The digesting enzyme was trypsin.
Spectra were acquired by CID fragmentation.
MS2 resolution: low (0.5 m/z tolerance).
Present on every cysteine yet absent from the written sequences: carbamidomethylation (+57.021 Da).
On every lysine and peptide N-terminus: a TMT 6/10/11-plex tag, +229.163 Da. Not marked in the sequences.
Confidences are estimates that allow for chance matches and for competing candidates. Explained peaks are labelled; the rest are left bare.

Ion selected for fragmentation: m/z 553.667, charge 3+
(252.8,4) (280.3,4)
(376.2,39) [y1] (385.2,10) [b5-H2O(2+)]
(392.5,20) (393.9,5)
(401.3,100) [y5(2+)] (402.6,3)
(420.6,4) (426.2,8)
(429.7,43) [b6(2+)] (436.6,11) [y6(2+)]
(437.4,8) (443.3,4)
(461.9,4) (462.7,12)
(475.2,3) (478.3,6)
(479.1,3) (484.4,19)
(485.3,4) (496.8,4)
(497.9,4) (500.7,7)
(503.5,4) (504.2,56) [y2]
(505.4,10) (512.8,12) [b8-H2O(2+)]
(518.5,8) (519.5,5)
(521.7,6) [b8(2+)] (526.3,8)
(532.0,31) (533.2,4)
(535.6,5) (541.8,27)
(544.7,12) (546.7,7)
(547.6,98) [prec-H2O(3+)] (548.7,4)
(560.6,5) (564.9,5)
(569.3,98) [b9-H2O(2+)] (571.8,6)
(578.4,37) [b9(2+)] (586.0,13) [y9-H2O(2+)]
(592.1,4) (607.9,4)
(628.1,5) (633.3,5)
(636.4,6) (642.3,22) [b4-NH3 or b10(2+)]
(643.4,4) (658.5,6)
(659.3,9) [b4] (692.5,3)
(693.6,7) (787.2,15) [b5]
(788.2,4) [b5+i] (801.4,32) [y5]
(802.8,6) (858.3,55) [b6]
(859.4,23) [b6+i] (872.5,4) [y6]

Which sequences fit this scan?
1. LQSTQAPSLQK, 0.98